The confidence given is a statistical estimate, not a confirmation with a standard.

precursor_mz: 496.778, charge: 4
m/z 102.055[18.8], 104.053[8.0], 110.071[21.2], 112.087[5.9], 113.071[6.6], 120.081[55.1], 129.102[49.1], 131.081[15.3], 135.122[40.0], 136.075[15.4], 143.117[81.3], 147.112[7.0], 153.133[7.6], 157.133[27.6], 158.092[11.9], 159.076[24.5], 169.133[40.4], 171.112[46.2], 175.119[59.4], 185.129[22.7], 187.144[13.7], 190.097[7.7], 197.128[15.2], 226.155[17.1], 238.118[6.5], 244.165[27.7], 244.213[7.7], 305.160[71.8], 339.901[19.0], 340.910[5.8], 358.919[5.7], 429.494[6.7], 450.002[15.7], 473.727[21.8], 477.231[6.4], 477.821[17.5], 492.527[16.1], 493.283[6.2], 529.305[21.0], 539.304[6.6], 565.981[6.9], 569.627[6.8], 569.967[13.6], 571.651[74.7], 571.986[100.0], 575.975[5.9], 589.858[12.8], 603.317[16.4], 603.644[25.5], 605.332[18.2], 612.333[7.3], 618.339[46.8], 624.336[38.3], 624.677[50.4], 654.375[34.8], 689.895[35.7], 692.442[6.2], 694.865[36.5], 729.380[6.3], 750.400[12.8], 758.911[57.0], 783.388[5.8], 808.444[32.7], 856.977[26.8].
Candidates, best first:
#1 IGTPVKVRFQEAEERPK (0.99)
Mods: none; From protein: Heat shock protein 105 kDa (HSPH1, Q92598); Protein positions: 698-714; Species: Homo sapiens; Neutral mass: 1983.083 Da; Order not shown by the fragments: V7-E11, A12-E13, E14-R15
Fragment ions:
m/z 102.055[18.8] (E immonium), 104.053[8.0] (?), 110.071[21.2] (?), 112.087[5.9] (R-NH3 immonium), 113.071[6.6] (?), 120.081[55.1] (F immonium), 129.102[49.1] (y1-H2O+), 131.081[15.3] (?), 135.122[40.0] (?), 136.075[15.4] (?), 143.117[81.3] (a2+), 147.112[7.0] (y1+), 153.133[7.6] (?), 157.133[27.6] (?), 158.092[11.9] (?), 159.076[24.5] (?), 169.133[40.4] (?), 171.112[46.2] (b2+), 175.119[59.4] (?), 185.129[22.7] (?), 187.144[13.7] (?), 190.097[7.7] (?), 197.128[15.2] (?), 226.155[17.1] (y2-H2O+), 238.118[6.5] (?), 244.165[27.7] (y2+), 244.213[7.7] (?), 305.160[71.8] (?), 339.901[19.0] (?), 340.910[5.8] (?), 358.919[5.7] (?), 429.494[6.7] (?), 450.002[15.7] (?), 473.727[21.8] (?), 477.231[6.4] (?), 477.821[17.5] (?), 492.527[16.1] (precursor-NH3++++), 493.283[6.2] (?), 529.305[21.0] (y4+), 539.304[6.6] (y13+++), 565.981[6.9] (?), 569.627[6.8] (?), 569.967[13.6] (?), 571.651[74.7] (y14+++), 571.986[100.0] (y14+++ iso1), 575.975[5.9] (?), 589.858[12.8] (?), 603.317[16.4] (?), 603.644[25.5] (?), 605.332[18.2] (y15+++), 612.333[7.3] (?), 618.339[46.8] (?), 624.336[38.3] (y16+++), 624.677[50.4] (?), 654.375[34.8] (?), 689.895[35.7] (?), 692.442[6.2] (?), 694.865[36.5] (y11++), 729.380[6.3] (y6+), 750.400[12.8] (y12-NH3++), 758.911[57.0] (y12++), 783.388[5.8] (?), 808.444[32.7] (y13++), 856.977[26.8] (y14++).

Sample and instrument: The biological source of the sample is Homo sapiens. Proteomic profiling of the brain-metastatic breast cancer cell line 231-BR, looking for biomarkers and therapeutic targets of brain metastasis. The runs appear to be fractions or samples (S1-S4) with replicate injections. The proteins had been digested by trypsin. Ions fragmented via HCD.